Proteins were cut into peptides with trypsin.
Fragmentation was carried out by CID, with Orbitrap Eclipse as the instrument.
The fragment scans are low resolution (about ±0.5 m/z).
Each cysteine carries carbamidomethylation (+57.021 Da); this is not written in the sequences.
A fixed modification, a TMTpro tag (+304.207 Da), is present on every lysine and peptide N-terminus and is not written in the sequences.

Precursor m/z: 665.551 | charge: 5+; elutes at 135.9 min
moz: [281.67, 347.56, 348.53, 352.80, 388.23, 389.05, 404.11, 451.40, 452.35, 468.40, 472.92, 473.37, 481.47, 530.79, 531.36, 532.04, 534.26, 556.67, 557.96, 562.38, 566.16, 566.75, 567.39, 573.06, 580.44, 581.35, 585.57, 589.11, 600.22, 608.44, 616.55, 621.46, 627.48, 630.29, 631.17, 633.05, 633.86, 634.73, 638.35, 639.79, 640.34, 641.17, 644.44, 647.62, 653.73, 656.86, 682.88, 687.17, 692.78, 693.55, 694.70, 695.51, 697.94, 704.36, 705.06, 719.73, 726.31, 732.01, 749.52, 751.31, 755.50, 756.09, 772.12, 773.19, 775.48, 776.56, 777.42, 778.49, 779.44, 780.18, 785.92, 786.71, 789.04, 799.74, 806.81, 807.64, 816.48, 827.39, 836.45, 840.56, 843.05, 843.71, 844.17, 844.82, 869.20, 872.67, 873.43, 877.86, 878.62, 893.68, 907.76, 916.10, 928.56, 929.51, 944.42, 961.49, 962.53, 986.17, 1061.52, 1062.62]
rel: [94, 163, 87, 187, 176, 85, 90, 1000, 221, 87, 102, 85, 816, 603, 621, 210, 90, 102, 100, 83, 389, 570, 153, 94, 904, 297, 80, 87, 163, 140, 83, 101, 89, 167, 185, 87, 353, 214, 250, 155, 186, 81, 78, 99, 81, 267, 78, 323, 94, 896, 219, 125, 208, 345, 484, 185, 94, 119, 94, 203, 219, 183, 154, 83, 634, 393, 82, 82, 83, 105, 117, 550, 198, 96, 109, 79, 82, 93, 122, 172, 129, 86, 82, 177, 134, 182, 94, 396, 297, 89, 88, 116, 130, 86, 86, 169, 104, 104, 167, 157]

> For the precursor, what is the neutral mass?
3322.719 Da, i.e. (m/z − 1.00728) × 5.

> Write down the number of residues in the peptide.
Its length is 23 residues.

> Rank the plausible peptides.
1) VENGAWVAFEYPDFQGQQFILEK (0.99)

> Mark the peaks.
451.40 -> y1; 452.35 -> y1 isotope; 562.38 -> y2-18; 580.44 -> y2; 581.35 -> y2 isotope; 693.55 -> y3; 694.70 -> y3 isotope; 704.36 -> b4; 775.48 -> b5; 776.56 -> b5 isotope; 785.92 -> b11^2; 877.86 -> y12^2; 961.49 -> b6; 962.53 -> b6 isotope

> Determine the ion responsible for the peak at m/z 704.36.
What appears at m/z 704.36 is b4, namely the first 4 residues (VENG), charge 1+.

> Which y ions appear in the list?
y1, y2, y3 and y12.

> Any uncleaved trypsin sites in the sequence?
No site was missed.

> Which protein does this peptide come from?
Beta-crystallin A2 (Cryba2, Q9JJV1), residues 50 to 72.